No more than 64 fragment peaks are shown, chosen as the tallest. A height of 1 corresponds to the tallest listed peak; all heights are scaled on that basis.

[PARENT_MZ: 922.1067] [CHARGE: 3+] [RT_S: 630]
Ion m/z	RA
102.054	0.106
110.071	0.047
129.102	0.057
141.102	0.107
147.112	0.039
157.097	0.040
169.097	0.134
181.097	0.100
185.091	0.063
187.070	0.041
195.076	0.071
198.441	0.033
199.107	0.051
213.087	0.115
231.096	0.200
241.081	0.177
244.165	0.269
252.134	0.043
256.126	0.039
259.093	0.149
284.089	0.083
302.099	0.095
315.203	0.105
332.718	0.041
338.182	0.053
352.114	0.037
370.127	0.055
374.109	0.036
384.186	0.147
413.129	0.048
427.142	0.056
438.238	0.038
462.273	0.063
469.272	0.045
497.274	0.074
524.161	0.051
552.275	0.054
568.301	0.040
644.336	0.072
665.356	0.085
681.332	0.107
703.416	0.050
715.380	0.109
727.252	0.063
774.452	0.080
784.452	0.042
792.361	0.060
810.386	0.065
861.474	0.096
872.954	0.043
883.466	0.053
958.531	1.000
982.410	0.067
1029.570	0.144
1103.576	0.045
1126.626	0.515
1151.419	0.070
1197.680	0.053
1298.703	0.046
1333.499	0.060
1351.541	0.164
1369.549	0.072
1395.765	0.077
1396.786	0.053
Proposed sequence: EEEGDEGGQTHLSPTAPAPSAQLFAPK [0.99]
Mods: none
Precursor mass error: -0.2 ppm
Explained intensity: 76%
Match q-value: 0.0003
Measured neutral mass: 2763.298 Da
Order not fixed by the main ion series: E3-S13, Q22-L23
Matched peaks: 147.112 [y1 +K], 244.165 [y2 +P], 315.203 [y3 +A], 462.273 [y4 +F], 703.416 [y6 +QL], 774.452 [y7 +A], 861.474 [y8 +S], 958.531 [y9 +P], 1029.570 [y10 +A], 1126.626 [y11 +P], 1197.680 [y12 +A], 1298.703 [y13 +T], 1395.765 [y14 +P], 259.093 [b2 +EE], 1369.549 [b13], 129.102 [y1-18], 241.081 [b2-18], 370.127 [b3-18], 427.142 [b4-18], 1151.419 [b11-18], 1351.541 [b13-18], 102.054 [a1], 231.096 [a2], 141.102 [internal AP-28], 157.097 [internal SP-28], 169.097 [internal AP], 181.097 [internal PT-18], 185.091 [internal SP], 187.070 [internal EG], 199.107 [internal PT], 284.089 [internal EGD-18], 302.099 [internal EGD], 338.182 [internal HLS], 384.186 [internal PSAQ], 438.238 [internal PTAPA], 497.274 [internal PSAQL], 552.275 [internal PAPSAQ], 110.071 [H immonium]

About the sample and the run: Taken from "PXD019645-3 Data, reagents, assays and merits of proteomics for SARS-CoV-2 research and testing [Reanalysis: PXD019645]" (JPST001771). Sample conditions: material: cells. The protease here was trypsin. Which instrument? Orbitrap Fusion Lumos.